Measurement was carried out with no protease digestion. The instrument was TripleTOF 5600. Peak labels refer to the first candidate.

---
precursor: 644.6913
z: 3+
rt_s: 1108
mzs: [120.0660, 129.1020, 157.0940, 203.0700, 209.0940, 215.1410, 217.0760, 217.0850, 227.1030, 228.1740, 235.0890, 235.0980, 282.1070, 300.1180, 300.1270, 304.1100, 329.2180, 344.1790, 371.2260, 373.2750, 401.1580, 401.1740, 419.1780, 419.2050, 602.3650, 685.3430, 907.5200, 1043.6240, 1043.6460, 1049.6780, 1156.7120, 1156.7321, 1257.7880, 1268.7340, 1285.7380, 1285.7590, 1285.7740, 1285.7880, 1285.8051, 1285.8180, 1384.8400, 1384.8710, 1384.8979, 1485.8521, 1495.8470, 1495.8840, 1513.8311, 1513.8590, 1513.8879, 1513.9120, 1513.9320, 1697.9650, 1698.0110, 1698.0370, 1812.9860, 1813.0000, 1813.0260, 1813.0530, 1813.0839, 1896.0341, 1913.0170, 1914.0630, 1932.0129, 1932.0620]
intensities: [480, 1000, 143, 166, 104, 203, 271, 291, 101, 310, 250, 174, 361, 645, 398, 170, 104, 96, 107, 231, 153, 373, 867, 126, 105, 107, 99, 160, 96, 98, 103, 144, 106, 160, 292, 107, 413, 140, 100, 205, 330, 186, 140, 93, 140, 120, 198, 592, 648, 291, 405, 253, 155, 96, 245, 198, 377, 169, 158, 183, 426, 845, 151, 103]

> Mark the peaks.
120.0660: y1, 235.0890: y2, 419.1780: y4, 228.1740: b2, 329.2180: b3, 1043.6460: b10, 1156.7321: b11, 1285.7740: b12, 1384.8400: b13, 1513.8879: b14, 1697.9650: b16, 1813.0000: b17, 217.0850: y2-H2O, 304.1100: y3-H2O, 401.1740: y4-H2O, 1268.7340: b12-NH3, 1495.8840: b14-H2O, 1257.7880: a12, 1932.0620: p, 282.1070: PSD-H2O internal, 300.1180: PSD internal, 344.1790: TLE internal

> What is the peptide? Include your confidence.
VKTLTGKTITLEVEPSDT, 0.99

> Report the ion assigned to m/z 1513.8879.
For m/z 1513.8879, the assignment is b14: the first 14 residues (VKTLTGKTITLEVE), charge 1+.

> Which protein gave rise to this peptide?
Ubiquitin-ribosomal protein eL40 fusion protein (UBA52, P62987), residues 5 to 22 (other genes whose proteins hold it: 3).

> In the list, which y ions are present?
y1, y2 and y4.

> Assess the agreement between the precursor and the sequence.
A theoretical m/z of 644.6894 puts the error at +3.0 ppm.